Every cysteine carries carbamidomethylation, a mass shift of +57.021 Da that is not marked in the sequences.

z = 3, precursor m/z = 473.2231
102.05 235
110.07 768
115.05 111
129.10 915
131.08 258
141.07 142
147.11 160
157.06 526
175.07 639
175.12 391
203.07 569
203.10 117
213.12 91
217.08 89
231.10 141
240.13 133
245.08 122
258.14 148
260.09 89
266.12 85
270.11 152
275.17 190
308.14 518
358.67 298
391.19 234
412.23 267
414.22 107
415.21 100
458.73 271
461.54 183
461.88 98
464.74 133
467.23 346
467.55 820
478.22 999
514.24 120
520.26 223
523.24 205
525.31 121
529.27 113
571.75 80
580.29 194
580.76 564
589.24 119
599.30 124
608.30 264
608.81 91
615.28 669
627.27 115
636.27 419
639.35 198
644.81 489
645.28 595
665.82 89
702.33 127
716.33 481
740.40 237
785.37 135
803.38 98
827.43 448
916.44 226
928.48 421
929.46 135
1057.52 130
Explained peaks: y(1)+ = 175.12, y(3)+ = 391.19, y(4)+ = 478.22, y(5)+ = 615.28, y(5)++ = 308.14, y(6)+ = 716.33, y(6)++ = 358.67, y(7)++ = 415.21, y(8)+ = 916.44, y(8)++ = 458.73, y(9)++ = 523.24, y(10)++ = 580.76, y(11)++ = 645.28, b(2)+ = 258.14, b(5)+ = 589.24, b(6)+ = 702.33, b(7)+ = 803.38, y(10)-H2O++ = 571.75, y(11)-H2O++ = 636.27, b(2)-H2O+ = 240.13, b(7)-H2O+ = 785.37, p-NH3+++ = 467.55, internal-ES = 217.08, internal-EN(deam) = 245.08, imm E = 102.05, imm H = 110.07
Peptide matches: {"KEN(deam)ESLTHSTDR": 0.99}
PTMs: deamidation on N3 | Calculated monoisotopic mass: 1416.6481 Da | Precursor error: -0.4 ppm | Matched intensity: 50% | Cleavages seen: 10 of 11 | From protein: Palladin (PALLD, Q8WX93) | Protein positions: 1269-1280

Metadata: Derived from Homo sapiens. Digestion of the proteins employed trypsin. The method of fragmentation was HCD.